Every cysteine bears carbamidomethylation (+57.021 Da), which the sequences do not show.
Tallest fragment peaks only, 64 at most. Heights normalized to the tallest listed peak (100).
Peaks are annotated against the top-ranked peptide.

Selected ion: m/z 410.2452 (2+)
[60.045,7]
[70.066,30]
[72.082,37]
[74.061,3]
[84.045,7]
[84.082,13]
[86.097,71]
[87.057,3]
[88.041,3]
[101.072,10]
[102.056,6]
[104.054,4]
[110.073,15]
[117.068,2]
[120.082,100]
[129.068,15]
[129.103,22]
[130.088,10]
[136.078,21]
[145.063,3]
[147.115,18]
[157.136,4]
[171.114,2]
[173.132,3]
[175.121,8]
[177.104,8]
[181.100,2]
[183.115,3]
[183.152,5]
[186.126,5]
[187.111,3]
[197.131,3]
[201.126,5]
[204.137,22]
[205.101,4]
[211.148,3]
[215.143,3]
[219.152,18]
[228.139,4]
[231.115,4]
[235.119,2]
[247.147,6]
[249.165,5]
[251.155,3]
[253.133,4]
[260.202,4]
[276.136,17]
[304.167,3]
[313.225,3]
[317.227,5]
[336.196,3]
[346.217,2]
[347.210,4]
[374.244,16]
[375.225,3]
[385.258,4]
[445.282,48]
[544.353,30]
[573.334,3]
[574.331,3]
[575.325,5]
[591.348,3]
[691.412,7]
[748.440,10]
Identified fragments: imm V at 72.08, imm K-NH3 at 84.08, imm L/I at 86.10, a2 at 101.07, imm F at 120.08, b2 at 129.07, y1-H2O at 129.10, y1-NH3 at 130.09, y1 at 147.12, internal VA at 171.11, internal GF-CO at 177.10, y2-H2O at 186.13, y2-NH3 at 187.11, y2 at 204.14, internal GF at 205.10, internal FV-CO at 219.15, internal VAG at 228.14, internal FV at 247.15, b3 at 276.14, internal GFV at 304.17, y3 at 317.23, y7++ at 346.22, y4 at 374.24, y5 at 445.28, y6 at 544.35, y7 at 691.41, y8 at 748.44
Leading candidate: AGFVAGLGK (99%)
Modifications: none | Chemical formula: C38H62N10O10 | Intensity explained: 73% | Bond coverage: 8 of 8 | Neutral mass: 818.476 Da | Specificity: one end was not made by the enzyme | Stretches of unproven order: none

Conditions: The sample originates from Homo sapiens. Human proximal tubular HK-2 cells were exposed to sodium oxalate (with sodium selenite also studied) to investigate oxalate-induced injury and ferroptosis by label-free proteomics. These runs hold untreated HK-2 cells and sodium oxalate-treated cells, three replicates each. Digestion enzyme: trypsin. Fragmentation by HCD; spectra measured on Q Exactive.